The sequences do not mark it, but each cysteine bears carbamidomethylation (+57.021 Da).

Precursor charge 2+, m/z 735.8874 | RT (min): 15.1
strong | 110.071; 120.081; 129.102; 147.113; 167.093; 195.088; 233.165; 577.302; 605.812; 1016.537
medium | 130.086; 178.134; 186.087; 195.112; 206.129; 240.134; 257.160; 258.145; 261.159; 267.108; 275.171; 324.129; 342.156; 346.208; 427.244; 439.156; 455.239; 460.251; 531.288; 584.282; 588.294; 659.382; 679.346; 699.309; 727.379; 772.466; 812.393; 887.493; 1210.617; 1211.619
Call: LFGHEDLKANAQK
Match probability: 99%
Other contenders: none found
PTMs: none | Chemical formula: C65H103N19O20 | Theoretical neutral mass: 1469.7627 Da | Share of listed intensity explained: 94% | Backbone bonds with an ion: 12 of 12 | Source protein: Anthranilate phosphoribosyltransferase (trpD, B6EJA5) | Position in protein: 302-314 | Observed mass: 1469.760 Da | Residues whose order the peaks leave open: none
Matched peaks: 110.07: imm H, 605.81: y11^2+, 129.10: y1-18, 120.08: imm F, 233.17: a2, 195.09: internal GH, 167.09: internal GH-28, 577.30: y10^2+, 147.11: y1, 1016.54: y9, 258.15: y2-17, 531.29: y5, 455.24: b4, 427.24: a4, 699.31: b6, 679.35: y12^2+, 887.49: y8, 130.09: y1-17, 346.21: y3, 772.47: y7, 727.38: precursor-17^2+, 257.16: y2-18, 584.28: b5, 439.16: internal GHED, 261.16: b2, 460.25: y4, 275.17: y2, 812.39: b7, 659.38: y6, 1211.62: y11 M+1, 267.11: internal HE, 1210.62: y11, 342.16: internal FGH, 186.09: internal AN, 324.13: internal GHE

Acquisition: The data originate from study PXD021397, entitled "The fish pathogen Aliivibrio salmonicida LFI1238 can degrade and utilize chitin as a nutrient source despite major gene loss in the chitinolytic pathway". The biological material was derived from Aliivibrio salmonicida LFI1238. Sample details: strain: LFI1238; medium: minimal medium with 1% beta-chitin as sole carbon source; time: mid-exponential phase. The protease here was trypsin. Peptides were fragmented with HCD and the spectra were recorded on Q Exactive.